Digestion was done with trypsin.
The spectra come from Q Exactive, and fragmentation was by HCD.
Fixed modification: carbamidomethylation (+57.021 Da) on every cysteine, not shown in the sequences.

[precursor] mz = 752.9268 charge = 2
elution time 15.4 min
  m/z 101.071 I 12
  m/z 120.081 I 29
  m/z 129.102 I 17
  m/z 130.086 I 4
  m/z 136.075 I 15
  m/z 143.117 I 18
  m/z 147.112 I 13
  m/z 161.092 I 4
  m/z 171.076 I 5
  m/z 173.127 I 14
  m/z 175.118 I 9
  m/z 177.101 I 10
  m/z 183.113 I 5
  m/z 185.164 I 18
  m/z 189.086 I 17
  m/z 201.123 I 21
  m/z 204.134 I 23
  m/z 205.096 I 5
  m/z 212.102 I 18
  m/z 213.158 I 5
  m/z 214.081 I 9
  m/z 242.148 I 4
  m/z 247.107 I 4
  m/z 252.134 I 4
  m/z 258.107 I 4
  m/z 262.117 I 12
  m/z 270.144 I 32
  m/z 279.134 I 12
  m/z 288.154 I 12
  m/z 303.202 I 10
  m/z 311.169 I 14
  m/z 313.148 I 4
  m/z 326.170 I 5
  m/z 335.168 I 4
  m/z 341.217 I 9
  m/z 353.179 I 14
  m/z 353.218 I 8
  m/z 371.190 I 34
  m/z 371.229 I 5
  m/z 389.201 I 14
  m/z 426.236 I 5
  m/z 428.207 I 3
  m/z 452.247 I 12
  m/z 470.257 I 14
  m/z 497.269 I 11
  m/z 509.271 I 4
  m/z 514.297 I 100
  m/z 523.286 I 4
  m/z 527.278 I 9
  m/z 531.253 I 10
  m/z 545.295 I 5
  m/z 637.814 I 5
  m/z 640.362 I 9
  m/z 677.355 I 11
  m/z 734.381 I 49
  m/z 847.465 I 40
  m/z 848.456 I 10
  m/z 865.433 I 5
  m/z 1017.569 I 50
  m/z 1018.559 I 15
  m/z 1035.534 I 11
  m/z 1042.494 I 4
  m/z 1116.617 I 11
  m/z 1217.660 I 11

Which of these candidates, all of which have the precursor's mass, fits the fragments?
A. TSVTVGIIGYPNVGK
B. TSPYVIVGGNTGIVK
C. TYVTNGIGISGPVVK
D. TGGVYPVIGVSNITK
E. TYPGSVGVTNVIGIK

TSVTVGIIGYPNVGK, listed as A. Tally of matched b and y ions: 12 for A, 2 for B, 1 for C, 1 for D and 1 for E.

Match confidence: 0.90
Annotation: 129.102 [y1-18], 130.086 [y1-17], 136.075 [Y immonium], 147.112 [y1], 161.092 [a2], 171.076 [b2-18], 173.127 [internal VT-28], 183.113 [internal VT-18], 189.086 [b2], 201.123 [internal VT], 204.134 [y2], 212.102 [internal PN], 270.144 [b3-18], 288.154 [b3], 303.202 [y3], 311.169 [internal PNV], 341.217 [internal GIIG], 371.190 [b4-18], 371.229 [internal TVGI], 389.201 [b4], 470.257 [b5-18], 497.269 [y5-17], 514.297 [y5], 527.278 [b6-18], 545.295 [b6], 640.362 [b7-18], 677.355 [y6], 734.381 [y7], 847.465 [y8], 1017.569 [y10]